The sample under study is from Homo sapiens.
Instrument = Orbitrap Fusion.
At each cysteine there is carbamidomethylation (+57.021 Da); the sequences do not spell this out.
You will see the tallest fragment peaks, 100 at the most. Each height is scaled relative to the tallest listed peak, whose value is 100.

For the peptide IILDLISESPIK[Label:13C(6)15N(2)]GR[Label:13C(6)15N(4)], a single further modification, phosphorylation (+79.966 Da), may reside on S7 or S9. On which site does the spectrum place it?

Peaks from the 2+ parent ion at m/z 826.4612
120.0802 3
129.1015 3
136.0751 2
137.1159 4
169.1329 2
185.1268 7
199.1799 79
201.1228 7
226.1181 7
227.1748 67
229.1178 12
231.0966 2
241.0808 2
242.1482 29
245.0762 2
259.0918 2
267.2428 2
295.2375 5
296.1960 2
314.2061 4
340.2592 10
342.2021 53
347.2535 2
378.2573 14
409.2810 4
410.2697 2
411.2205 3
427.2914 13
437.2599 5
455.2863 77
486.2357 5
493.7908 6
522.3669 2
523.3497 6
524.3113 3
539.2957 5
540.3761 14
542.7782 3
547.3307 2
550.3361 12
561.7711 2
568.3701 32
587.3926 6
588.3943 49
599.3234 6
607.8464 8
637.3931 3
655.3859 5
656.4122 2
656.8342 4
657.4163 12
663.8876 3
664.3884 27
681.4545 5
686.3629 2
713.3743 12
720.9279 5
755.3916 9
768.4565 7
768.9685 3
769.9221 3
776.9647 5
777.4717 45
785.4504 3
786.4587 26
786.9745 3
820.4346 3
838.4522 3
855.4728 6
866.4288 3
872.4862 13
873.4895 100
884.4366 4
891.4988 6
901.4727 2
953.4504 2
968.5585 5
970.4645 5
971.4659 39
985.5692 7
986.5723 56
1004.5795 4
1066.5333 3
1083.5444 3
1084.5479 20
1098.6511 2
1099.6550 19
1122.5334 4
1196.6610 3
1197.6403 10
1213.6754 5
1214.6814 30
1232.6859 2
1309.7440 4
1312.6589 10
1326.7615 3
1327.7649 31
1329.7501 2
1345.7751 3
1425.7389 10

On the basis of y6 at 755.3916 and y7 at 884.4366, the site that fits is S9, not S7. The modification is on S9: IILDLISES[Phospho]PIK[Label:13C(6)15N(2)]GR[Label:13C(6)15N(4)].

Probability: 0.99
Peak annotations:
mz,ion
185.1268,y1
242.1482,y2
378.2573,y3
588.3943,y5
755.3916,y6
884.4366,y7
971.4659,y8
486.2357,y8^2
1084.5479,y9
542.7782,y9^2
1197.6403,y10
599.3234,y10^2
1312.6589,y11
656.8342,y11^2
1425.7389,y12
713.3743,y12^2
769.9221,y13^2
227.1748,b2
340.2592,b3
455.2863,b4
568.3701,b5
681.4545,b6
657.4163,y6-98
786.4587,y7-98
866.4288,y7-18
873.4895,y8-98
953.4504,y8-18
986.5723,y9-98
1066.5333,y9-18
493.7908,y9-98^2
1099.6550,y10-98
550.3361,y10-98^2
1214.6814,y11-98
607.8464,y11-98^2
1327.7649,y12-98
664.3884,y12-98^2
720.9279,y13-98^2
199.1799,a2
427.2914,a4
540.3761,a5
777.4717,p-98^2
201.1228,internal IS
229.1178,internal LD
296.1960,internal LIS-18
314.2061,internal LIS
342.2021,internal ILD
347.2535,internal PIK[Label:13C(6)15N(2)]